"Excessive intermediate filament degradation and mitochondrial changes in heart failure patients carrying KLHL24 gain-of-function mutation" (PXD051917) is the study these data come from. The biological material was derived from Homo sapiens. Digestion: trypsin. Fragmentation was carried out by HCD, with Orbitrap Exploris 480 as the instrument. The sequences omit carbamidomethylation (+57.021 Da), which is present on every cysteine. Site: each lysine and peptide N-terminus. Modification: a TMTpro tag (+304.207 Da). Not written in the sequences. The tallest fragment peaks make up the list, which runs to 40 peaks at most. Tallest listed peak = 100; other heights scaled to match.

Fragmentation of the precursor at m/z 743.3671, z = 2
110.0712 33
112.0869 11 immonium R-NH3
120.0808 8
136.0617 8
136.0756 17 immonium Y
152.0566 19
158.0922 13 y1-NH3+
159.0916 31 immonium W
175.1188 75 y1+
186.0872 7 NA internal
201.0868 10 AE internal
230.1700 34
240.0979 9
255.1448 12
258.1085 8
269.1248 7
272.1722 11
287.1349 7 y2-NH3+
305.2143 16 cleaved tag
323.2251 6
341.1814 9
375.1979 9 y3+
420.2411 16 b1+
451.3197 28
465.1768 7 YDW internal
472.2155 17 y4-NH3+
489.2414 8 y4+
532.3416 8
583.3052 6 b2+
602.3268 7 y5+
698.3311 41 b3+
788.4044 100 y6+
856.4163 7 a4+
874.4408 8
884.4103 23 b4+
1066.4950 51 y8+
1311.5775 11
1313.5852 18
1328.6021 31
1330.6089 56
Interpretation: DYDWINAER
Estimated probability: 99%
Calculated mass: 1484.7220 Da | Intensity explained: 60% | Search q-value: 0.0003 | Protein: Structural maintenance of chromosomes protein 2 (SMC2, O95347) | Taxon: Homo sapiens | Precursor neutral mass: 1484.720 Da | Stretches of unproven order: A7-E8